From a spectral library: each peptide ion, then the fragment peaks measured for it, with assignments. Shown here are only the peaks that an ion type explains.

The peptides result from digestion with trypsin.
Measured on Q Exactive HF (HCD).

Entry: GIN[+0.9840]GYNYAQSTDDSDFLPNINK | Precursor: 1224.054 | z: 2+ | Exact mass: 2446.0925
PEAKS
129.102 17 y_1-H2O
136.076 42 Imm-Y
143.118 31 a_2
147.113 16 y_1
212.103 56 internal PN
244.129 16 y_2-NH3
250.119 12 internal YN-CO
261.156 201 y_2
278.113 53 internal YN
325.188 51 internal LPN
335.135 20 internal GYN
336.118 13 internal N[+0.9840]GY
343.161 14 b_4
349.150 15 internal NYA
374.240 56 y_3
439.230 58 internal PNIN
450.162 18 internal N[+0.9840]GYN
478.230 58 a_5
488.281 31 y_4
506.226 17 b_5
568.309 75 y_5-NH3
585.335 999 y_5
603.244 79 b_6-NH3
620.268 20 b_6
698.421 124 y_6
755.331 18 a_7
765.318 11 b_7-H2O
766.305 68 b_7-NH3
783.331 55 b_7
837.343 57 b_8-NH3
845.490 72 y_7
854.365 43 b_8
960.519 11 y_8
965.395 16 b_9-NH3
982.422 41 b_9
1047.545 54 y_9
1162.583 33 y_10
1277.595 46 y_11
1378.649 80 y_12
1465.678 153 y_13
1576.694 60 y_14-NH3
1593.733 58 y_14
1664.784 103 y_15
1827.818 43 y_16
1844.761 11 b_17-H2O
1862.760 18 b_17
1941.889 18 y_17
END
Assignment confidence: fairly confident

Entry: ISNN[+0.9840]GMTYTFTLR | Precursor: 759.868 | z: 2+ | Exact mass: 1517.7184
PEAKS
120.081 232 Imm-F
136.076 77 Imm-Y
173.129 312 a_2
174.087 57 internal SN-CO
175.119 335 y_1
183.113 105 b_2-H2O
201.124 290 b_2
202.082 257 internal SN
287.099 112 internal NN[+0.9840]G
288.204 109 y_2
297.157 76 b_3-H2O
389.251 233 y_3
536.323 98 y_4
637.368 738 y_5
659.810 120 y_11(2+)
800.425 706 y_6
901.479 999 y_7
1032.518 604 y_8
1089.544 635 y_9
1204.568 835 y_10
1318.601 205 y_11
1405.650 219 y_12
END
Assignment confidence: confident

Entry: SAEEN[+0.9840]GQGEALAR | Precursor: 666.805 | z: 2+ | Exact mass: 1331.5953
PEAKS
102.055 171 Imm-E
131.082 398 a_2
159.077 768 b_2
175.120 161 y_1
231.096 180 internal EE-CO
246.155 380 y_2
259.092 192 internal EE
288.119 656 b_3
302.096 862 internal EN[+0.9840]G
359.239 184 y_3
430.278 234 y_4
616.341 613 y_6
744.403 165 y_7
801.416 195 y_8
916.449 999 y_9
1045.489 593 y_10
1174.532 197 y_11
END
Assignment confidence: confident

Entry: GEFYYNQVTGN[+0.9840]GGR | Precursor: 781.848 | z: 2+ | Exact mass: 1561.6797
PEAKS
120.081 999 Imm-F
136.076 625 Imm-Y
175.118 76 y_1
187.072 158 b_2
283.144 193 internal FY-CO
289.161 707 y_3
311.136 90 internal FY
334.140 779 b_3
373.172 126 internal VTGN[+0.9840]
404.188 85 y_4
461.210 690 y_5
497.200 87 b_4
562.255 886 y_6
661.326 370 y_7
772.366 114 y_8-NH3
789.388 171 y_8
903.435 731 y_9
1066.481 799 y_10
1229.562 143 y_11
END
Assignment confidence: confident